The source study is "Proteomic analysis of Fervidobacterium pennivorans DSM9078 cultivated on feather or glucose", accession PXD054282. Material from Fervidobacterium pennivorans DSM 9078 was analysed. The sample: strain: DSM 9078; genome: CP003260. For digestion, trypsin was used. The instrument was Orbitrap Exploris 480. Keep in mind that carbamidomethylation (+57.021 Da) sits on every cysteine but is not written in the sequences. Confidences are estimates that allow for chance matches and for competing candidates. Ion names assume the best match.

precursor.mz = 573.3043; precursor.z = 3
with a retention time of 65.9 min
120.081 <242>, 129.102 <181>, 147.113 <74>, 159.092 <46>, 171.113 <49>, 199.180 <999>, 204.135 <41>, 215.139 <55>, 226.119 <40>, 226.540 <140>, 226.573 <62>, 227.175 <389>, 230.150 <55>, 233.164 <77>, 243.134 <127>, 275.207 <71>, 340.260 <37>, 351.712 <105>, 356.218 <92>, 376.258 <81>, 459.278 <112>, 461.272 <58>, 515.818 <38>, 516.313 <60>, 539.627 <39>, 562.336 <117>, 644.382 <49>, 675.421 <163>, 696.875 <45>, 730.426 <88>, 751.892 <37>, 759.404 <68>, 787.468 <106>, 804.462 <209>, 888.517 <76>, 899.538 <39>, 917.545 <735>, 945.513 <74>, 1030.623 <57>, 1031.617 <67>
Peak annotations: y5 = 644.38; y6 +D = 759.40; y8 +SV = 945.51; y13^3 = 539.63; y12-17^2 = 751.89; a2 = 171.11; F immonium = 120.08; W immonium = 159.09
Peptide call: TPQWFISVDKNNLR [tentative, 60%]